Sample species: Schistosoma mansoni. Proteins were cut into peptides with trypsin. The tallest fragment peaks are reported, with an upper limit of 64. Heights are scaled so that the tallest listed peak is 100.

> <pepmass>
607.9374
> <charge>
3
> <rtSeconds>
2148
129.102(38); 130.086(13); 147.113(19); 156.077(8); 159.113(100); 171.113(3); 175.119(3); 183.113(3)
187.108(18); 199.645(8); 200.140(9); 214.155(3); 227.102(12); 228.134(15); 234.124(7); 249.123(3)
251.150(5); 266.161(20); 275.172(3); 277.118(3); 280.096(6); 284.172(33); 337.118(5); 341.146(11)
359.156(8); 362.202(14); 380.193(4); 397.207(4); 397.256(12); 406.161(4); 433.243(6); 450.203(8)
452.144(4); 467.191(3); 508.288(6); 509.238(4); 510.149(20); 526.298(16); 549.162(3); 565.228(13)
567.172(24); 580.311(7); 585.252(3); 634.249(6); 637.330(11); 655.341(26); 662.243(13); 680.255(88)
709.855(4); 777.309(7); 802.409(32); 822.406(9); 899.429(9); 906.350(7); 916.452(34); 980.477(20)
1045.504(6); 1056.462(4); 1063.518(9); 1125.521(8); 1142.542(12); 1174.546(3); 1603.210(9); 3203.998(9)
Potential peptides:
1. IGC(+47.98)KDDPENFEEIHK | 90%
Chemical formula: C76H116N20O30S
Monoisotopic mass: 1820.7887 Da
Share of listed intensity explained: 62%
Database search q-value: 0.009
Measured neutral mass: 1820.790 Da
Stretches of unproven order: I1-G2, C3-K4
Peak labels: y1 at 147.113; y2 at 284.172; y3 at 397.256; y4 at 526.298; y5 at 655.341; y6 at 802.409; y7 at 916.452; y9 at 1142.542; b2 at 171.113; b4 at 450.203; b5 at 565.228; b6 at 680.255; b7 at 777.309; b8 at 906.350; y1-H2O at 129.102; y1-NH3 at 130.086; y2-H2O at 266.161; y4-H2O at 508.288; y5-H2O at 637.330; y7-NH3 at 899.429; y9-NH3 at 1125.521; b6-H2O at 662.243; int. PE at 227.102; int. FE-CO at 249.123; int. IH at 251.150; int. FE at 277.118; int. C(+47.98)K at 280.096; int. GC(+47.98)K at 337.118; int. PEN at 341.146; int. KDD at 359.156; int. EIH at 380.193; int. FEE at 406.161; int. GC(+47.98)KD at 452.144; int. EEIH at 509.238; int. C(+47.98)KDD at 510.149